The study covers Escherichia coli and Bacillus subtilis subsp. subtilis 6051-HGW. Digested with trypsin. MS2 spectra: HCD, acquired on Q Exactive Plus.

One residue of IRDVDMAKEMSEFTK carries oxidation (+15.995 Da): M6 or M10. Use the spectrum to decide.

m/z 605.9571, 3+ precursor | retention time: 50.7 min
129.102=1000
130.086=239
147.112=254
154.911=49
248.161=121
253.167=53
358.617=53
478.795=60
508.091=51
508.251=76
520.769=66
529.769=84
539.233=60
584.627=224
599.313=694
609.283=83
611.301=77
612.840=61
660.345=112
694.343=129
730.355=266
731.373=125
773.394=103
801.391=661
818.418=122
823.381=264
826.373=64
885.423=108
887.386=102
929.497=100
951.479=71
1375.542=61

b6 at 730.355, b7 at 801.391 and y7 at 887.386 will fit M10 but will not fit M6. The modification sits at M10, so the peptide is IRDVDMAKEM(ox)SEFTK.

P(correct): 99%
Peak assignments: y1-H2O 129.102, y1-NH3 130.086, y1 147.112, y2 248.161, b2-NH3 253.167, y8++ 508.251, b9-H2O++ 520.769, b9++ 529.769, p-CH4SO+++ 584.627, b5 599.313, y10++ 609.283, y5 611.301, y6-CH4SO 694.343, b6 730.355, a7 773.394, b7 801.391, y7-CH4SO 823.381, b14-H2O++ 826.373, y7 887.386, b8 929.497, y8-CH4SO 951.479